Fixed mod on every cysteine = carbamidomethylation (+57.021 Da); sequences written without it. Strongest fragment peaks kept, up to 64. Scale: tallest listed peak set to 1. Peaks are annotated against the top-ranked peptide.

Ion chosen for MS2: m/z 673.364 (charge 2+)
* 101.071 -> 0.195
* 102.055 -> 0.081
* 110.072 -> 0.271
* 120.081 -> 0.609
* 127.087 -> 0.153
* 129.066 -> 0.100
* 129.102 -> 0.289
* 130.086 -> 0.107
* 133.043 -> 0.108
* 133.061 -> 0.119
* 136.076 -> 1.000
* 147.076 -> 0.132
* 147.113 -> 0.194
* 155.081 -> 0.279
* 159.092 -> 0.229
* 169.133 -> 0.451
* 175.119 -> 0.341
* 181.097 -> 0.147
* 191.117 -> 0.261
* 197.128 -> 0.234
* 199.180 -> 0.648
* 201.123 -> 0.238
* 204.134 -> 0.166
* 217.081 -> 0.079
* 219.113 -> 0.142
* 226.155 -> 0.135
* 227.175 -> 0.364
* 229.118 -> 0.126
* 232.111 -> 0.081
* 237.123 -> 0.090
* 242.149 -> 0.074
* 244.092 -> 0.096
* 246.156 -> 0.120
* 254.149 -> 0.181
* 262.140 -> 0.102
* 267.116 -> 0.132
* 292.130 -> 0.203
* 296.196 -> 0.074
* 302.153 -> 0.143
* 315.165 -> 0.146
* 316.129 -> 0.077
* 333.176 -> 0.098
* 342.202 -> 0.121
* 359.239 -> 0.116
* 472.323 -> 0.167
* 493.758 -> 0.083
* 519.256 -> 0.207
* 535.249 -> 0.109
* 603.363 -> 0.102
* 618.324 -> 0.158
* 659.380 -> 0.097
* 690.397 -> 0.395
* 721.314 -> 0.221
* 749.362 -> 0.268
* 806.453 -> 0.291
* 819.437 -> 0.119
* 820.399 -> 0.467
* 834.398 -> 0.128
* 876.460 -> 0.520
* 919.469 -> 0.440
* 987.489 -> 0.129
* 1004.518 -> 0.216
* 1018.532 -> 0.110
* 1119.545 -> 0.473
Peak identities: 175.12 (y1 +R); 246.16 (y2 +A); 359.24 (y3 +L); 472.32 (y4 +L); 603.36 (y5 +M); 690.40 (y6 +S); 819.44 (y7 +E); 876.46 (y8 +G); 1004.52 (y9 +Q); 1119.55 (y10 +D); 227.18 (b2 +LL); 342.20 (b3 +D); 987.49 (b9); 493.76 (y9-H2O++); 199.18 (a2); 101.07 (imm. Q); 102.06 (imm. E)
Peptide: LLDQGESMLLAR - 0.99
Mods: none
Formula: C57H100N16O19S
Protein match: Microtubule-actin cross-linking factor 1 (macf1a, A0A8P4KRF0)

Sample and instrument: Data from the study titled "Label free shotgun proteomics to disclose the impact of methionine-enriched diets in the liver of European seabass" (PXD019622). Sample from Dicentrarchus labrax. Sample conditions: material: liver; time: 85 days of feeding. The sample was digested using trypsin. The mass spectrometer used for acquisition was Q Exactive.